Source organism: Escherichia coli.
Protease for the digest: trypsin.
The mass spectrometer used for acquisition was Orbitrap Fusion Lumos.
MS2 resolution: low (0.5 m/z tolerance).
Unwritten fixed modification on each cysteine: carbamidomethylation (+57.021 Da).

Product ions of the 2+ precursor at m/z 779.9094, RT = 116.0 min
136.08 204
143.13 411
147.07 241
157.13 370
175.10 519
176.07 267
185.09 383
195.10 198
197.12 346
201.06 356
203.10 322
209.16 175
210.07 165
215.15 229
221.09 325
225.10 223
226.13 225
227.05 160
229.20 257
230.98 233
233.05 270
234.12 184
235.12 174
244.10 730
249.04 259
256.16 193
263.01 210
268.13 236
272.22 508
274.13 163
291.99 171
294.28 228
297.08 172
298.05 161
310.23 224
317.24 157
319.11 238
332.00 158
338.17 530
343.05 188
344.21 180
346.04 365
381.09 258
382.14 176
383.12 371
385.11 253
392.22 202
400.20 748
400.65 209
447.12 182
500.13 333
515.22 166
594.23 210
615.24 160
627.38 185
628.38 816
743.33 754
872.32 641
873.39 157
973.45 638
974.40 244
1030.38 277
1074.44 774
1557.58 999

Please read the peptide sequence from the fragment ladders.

Precursor m/z 779.9094 at 2+ works out to 1557.804 Da neutral mass.

y ions read from the C-terminal end; the starting point is water plus a proton (19.018):
y1 147.07: +128.05 = K/Q
y2 244.10: +97.03 = P
y3 400.20: +156.10 = R
y4 515.22: +115.02 = D
y5 628.38: +113.16 = L/I
y6 743.33: +114.95 = D
y7 872.32: +128.99 = E
y8 973.45: +101.13 = T
y9 1074.44: +100.99 = T
From the last y ion to the intact peptide (MH+): 484.37 = an unread stretch

The b ions, taken from the N-terminus, build up from a proton (1.007):
b2 225.10: +224.09 = a gap (could be H + S, in either order)
b3 338.17: +113.07 = L/I

b 338.17 plus y 1074.44 differs from the neutral mass plus two protons by 147.21 = F

These singly charged ions give only part of the sequence: {224.09}LFTTEDLDRP(K/Q). L stands for leucine or isoleucine, which have the same mass.

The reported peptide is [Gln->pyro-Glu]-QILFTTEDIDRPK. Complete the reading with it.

224.09 = [Gln->pyro-Glu]-QI (calculated 224.116)
Its calculated mass is 1557.804 Da, and the precursor gives 1557.804.

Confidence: very strong
Fragment matches: 147.07 is y1 | 197.12 is a2 | 225.10 is b2 | 226.13 is y2-H2O | 244.10 is y2 | 310.23 is a3 | 338.17 is b3 | 400.20 is y3 | 515.22 is y4 | 628.38 is y5 | 743.33 is y6 | 872.32 is y7 | 873.39 is y7+i | 973.45 is y8 | 974.40 is y8+i | 1074.44 is y9